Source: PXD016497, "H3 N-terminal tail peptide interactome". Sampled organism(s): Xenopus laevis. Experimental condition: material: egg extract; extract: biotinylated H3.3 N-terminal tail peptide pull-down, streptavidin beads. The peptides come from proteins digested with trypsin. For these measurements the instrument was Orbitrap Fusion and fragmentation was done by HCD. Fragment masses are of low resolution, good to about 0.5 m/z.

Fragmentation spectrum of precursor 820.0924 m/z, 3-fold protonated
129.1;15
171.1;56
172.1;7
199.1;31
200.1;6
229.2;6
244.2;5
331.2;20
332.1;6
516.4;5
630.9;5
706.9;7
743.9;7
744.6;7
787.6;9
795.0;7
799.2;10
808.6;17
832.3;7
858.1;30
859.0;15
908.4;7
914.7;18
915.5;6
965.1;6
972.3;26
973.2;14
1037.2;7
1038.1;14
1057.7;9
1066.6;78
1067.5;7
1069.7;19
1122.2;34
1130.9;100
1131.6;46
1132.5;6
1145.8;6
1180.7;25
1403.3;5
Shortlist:
- VVEGMDIVENLDRLGSQSGKPSK, probability 0.90
Elemental formula: C103H176N30O37S | Share of listed intensity explained: 45% | Cleavages seen: 6 of 22 | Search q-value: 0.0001 | Observed mass: 2457.255 Da | Order not fixed by the main ion series: E3-D6, N10-K20, P21-K23
Interpreted peaks:
129.1;15 y1-H2O+
171.1;56 a2+
172.1;7 ?
199.1;31 b2+
200.1;6 ?
229.2;6 ?
244.2;5 ?
331.2;20 y3+
332.1;6 ?
516.4;5 ?
630.9;5 ?
706.9;7 ?
743.9;7 y14++
744.6;7 ?
787.6;9 ?
795.0;7 ?
799.2;10 ?
808.6;17 y15++
832.3;7 ?
858.1;30 y16++
859.0;15 ?
908.4;7 ?
914.7;18 y17++
915.5;6 ?
965.1;6 ?
972.3;26 b9+ or y18++
973.2;14 ?
1037.2;7 ?
1038.1;14 ?
1057.7;9 ?
1066.6;78 ?
1067.5;7 ?
1069.7;19 ?
1122.2;34 ?
1130.9;100 y21++
1131.6;46 ?
1132.5;6 ?
1145.8;6 ?
1180.7;25 ?
1403.3;5 ?